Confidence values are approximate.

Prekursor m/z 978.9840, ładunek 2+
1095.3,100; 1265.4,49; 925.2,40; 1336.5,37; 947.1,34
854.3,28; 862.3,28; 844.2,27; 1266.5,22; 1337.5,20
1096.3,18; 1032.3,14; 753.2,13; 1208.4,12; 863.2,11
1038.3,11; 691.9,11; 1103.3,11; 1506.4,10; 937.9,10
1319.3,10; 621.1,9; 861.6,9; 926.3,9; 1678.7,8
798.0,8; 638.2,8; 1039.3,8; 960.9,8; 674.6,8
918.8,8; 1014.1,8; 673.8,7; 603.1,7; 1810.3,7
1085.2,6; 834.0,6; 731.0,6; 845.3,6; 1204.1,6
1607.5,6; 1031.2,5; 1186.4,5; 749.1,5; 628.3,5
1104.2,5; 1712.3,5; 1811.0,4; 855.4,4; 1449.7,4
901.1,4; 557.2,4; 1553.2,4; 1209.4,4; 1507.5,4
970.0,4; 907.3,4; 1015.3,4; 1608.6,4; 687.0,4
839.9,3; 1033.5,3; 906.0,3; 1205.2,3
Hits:
1. MM(ox)ATGIAGIGLATDSM(ox)SAVK [medium]
2. M(ox)MATGIAGIGLATDSM(ox)SAVK [very low]
Localization is not certain.
Protein's organism: Trichococcus patagoniensis
Neutral mass: 1955.953 Da
Labelled peaks, taking the likeliest candidate: 603.1: b6-H2O; 621.1: b6; 638.2: y6; 691.9: b7; 731.0: b8-H2O; 749.1: b8; 753.2: y7; 839.9: y18²⁺; 844.2: b9-H2O; 845.3: b9-H2O M+1; 854.3: y8; 855.4: y8 M+1; 862.3: b9; 863.2: b9 M+1; 901.1: b10-H2O; 907.3: y9-H2O; 925.2: y9; 926.3: y9 M+1; 1032.3: b11; 1038.3: y10; 1039.3: y10 M+1; 1085.2: b12-H2O; 1095.3: y11; 1096.3: y11 M+1; 1103.3: b12; 1104.2: b12 M+1; 1186.4: b13-H2O; 1208.4: y12; 1209.4: y12 M+1; 1265.4: y13; 1266.5: y13 M+1; 1319.3: b14; 1336.5: y14; 1337.5: y14 M+1; 1449.7: y15; 1506.4: y16; 1507.5: y16 M+1; 1607.5: y17; 1608.6: y17 M+1; 1678.7: y18

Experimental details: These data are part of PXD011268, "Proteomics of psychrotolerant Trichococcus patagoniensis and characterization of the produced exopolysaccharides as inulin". Sample: Trichococcus patagoniensis. Recorded for this sample: strain: DSM 18806T; material: cells; treatment: growth at 30 °C; extract: French press lysate, in-gel tryptic digest; fraction: gel slice a. The proteins had been digested by trypsin. Precursors were fragmented using CID; instrument: LTQ Orbitrap. Low-resolution MS/MS; allow 0.5 m/z on fragment masses.